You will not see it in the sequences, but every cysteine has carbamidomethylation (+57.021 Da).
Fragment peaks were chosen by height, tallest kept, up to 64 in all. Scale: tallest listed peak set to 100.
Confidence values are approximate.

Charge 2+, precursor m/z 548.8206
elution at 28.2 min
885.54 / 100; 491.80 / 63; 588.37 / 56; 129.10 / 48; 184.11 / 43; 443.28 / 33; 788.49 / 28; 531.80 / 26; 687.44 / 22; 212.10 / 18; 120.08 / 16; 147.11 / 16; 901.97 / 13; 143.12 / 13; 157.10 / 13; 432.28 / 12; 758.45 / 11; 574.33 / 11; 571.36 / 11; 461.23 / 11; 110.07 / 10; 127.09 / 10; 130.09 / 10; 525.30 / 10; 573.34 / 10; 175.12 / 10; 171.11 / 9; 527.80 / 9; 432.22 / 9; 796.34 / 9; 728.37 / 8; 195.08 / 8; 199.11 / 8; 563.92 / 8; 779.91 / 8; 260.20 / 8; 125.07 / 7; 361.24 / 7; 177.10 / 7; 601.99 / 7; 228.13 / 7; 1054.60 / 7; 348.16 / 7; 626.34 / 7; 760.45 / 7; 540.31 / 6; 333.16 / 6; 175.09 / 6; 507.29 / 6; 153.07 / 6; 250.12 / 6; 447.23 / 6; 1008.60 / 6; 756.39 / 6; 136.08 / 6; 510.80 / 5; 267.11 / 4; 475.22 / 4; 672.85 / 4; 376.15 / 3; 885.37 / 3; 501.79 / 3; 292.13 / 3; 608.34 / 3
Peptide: NPPTVGVATLK
Certainty: 99%
Modifications: none; Share of listed intensity explained: 63%; Bonds covered: 9 of 10; Protein: V-set and immunoglobulin domain-containing protein 2 (VSIG2, Q96IQ7); Location: 97-107; Measured neutral mass: 1095.627 Da
Assigned peaks:
885.54 / 100 (y9); 491.80 / 63 (y10++); 588.37 / 56 (y6); 129.10 / 48 (y1-H2O); 184.11 / 43 (a2); 443.28 / 33 (y9++); 788.49 / 28 (y8); 531.80 / 26 (unassigned); 687.44 / 22 (y7); 212.10 / 18 (b2); 120.08 / 16 (unassigned); 147.11 / 16 (y1); 901.97 / 13 (unassigned); 143.12 / 13 (int(VA-CO)); 157.10 / 13 (int(VG)); 432.28 / 12 (y4); 758.45 / 11 (unassigned); 574.33 / 11 (unassigned); 571.36 / 11 (unassigned); 461.23 / 11 (unassigned); 110.07 / 10 (unassigned); 127.09 / 10 (unassigned); 130.09 / 10 (y1-NH3); 525.30 / 10 (int(PTVGVA)); 573.34 / 10 (unassigned); 175.12 / 10 (unassigned); 171.11 / 9 (int(VA)); 527.80 / 9 (unassigned); 432.22 / 9 (unassigned); 796.34 / 9 (unassigned); 728.37 / 8 (unassigned); 195.08 / 8 (b2-NH3); 199.11 / 8 (int(PT)); 563.92 / 8 (unassigned); 779.91 / 8 (unassigned); 260.20 / 8 (y2); 125.07 / 7 (unassigned); 361.24 / 7 (y3); 177.10 / 7 (unassigned); 601.99 / 7 (unassigned); 228.13 / 7 (int(GVA)); 1054.60 / 7 (unassigned); 348.16 / 7 (unassigned); 626.34 / 7 (unassigned); 760.45 / 7 (unassigned); 540.31 / 6 (precursor-NH3++); 333.16 / 6 (unassigned); 175.09 / 6 (unassigned); 507.29 / 6 (unassigned); 153.07 / 6 (unassigned); 250.12 / 6 (unassigned); 447.23 / 6 (unassigned); 1008.60 / 6 (unassigned); 756.39 / 6 (unassigned); 136.08 / 6 (unassigned); 510.80 / 5 (unassigned); 267.11 / 4 (unassigned); 475.22 / 4 (unassigned); 672.85 / 4 (unassigned); 376.15 / 3 (unassigned); 885.37 / 3 (unassigned); 501.79 / 3 (unassigned); 292.13 / 3 (b3-NH3); 608.34 / 3 (unassigned)

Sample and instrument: The sample under study is from Homo sapiens. Peptide fragmentation: HCD.